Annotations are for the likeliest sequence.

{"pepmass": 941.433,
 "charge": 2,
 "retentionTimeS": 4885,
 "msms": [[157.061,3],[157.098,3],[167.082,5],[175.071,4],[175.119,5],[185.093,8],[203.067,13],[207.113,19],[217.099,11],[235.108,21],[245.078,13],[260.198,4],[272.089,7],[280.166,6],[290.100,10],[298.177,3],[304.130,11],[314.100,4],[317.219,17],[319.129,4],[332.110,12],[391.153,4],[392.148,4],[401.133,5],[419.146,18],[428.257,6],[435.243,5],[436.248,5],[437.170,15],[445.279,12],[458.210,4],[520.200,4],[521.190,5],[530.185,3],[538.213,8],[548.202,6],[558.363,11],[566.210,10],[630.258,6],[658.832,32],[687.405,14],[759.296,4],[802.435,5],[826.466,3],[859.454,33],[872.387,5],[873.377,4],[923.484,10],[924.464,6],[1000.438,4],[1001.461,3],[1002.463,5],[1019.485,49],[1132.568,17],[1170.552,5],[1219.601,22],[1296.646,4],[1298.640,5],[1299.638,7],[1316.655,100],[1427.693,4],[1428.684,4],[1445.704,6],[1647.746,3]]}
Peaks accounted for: y_2 +LK 260.198, y_3 +G 317.219, y_4 +Q 445.279, y_5 +L 558.363, y_6 +E 687.405, y_7 +D 802.435, y_8 +G 859.454, y_9 +C[Carbamidomethyl] 1019.485, y_10 +L 1132.568, y_11 +S 1219.601, y_12 +P 1316.655, y_12 2+ 658.832, y_13 +E 1445.704, y_15 +SD 1647.746, b_2 +FS 235.108, b_4 +SD 437.170, b_5 +E 566.210, y_4-NH3 428.257, y_9-NH3 1002.463, y_12-H2O 1298.640, y_12-NH3 1299.638, y_13-H2O 1427.693, y_13-NH3 1428.684, b_2-H2O 217.099, b_3-H2O 304.130, b_5-H2O 548.202, a_2 207.113, a_5 538.213, internal-SS-H2O 157.061, internal-PS-CO 157.098, internal-PS-H2O 167.082, internal-SS 175.071, internal-PS 185.093, internal-SD 203.067, internal-DE 245.078, internal-SSD-H2O 272.089, internal-PSL-H2O 280.166, internal-SSD 290.100, internal-PSL 298.177, internal-SDE-H2O 314.100, internal-SDE 332.110, internal-PSLC[Carbamidomethyl] 458.210, internal-PSLC[Carbamidomethyl]GD 630.258
Peptide candidates:
  FSSDEPSLC[Carbamidomethyl]GDELQGLK - 0.99
Modifications: carbamidomethylation on C9; Formula: C79H124N20O31S; Intensity explained: 83%; Backbone bonds with an ion: 13 of 16; Protein: Cubilin (A0A8R2R269); Organism: Bombyx mori; Precursor neutral mass: 1880.851 Da; Stretches of unproven order: F1-S2, S3-D4, L16-K17

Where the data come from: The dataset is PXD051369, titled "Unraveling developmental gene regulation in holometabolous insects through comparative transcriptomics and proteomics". The sample was sourced from Bombyx mori. Conditions of this sample: material: whole animal; time: pupa, day 3 post-pupation; stage: pupa. Proteins were subjected to digestion with trypsin. Spectra were recorded on Orbitrap Exploris 480 using HCD fragmentation.